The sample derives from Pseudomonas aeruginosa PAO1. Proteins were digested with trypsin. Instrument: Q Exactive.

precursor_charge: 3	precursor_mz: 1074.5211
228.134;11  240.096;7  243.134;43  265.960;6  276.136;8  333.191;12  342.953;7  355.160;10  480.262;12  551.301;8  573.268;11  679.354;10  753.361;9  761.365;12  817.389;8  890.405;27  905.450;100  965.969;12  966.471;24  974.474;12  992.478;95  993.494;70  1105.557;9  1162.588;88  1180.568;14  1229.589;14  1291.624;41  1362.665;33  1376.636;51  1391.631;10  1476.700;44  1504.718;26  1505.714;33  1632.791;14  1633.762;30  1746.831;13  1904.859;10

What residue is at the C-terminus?
K = lysine.

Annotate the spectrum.
333.19 [y2], 480.26 [y3], 551.30 [y4], 679.35 [y5], 905.45 [y7], 992.48 [y8], 1105.56 [y9], 1162.59 [y10], 1291.62 [y11], 1362.67 [y12], 1476.70 [y13], 243.13 [b2], 890.41 [b7], 1229.59 [b10], 1376.64 [b11], 1504.72 [b12], 1632.79 [b13], 965.97 [b16++], 974.47 [y8-H2O], 228.13 [internal-LN], 276.14 [internal-FQ], 355.16 [internal-PEQ], 573.27 [internal-PEQAF], 966.47 [b16++ isotope], 1505.71 [b12 isotope]

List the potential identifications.
LEYFEAHPELFQQLNAEGLSPEQAFWK 99%

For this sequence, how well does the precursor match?
Since the calculated m/z is 1074.5241, the error works out to -2.8 ppm.

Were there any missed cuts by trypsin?
No missed cleavages.

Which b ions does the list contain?
b2, b7, b10, b11, b12, b13 and b16.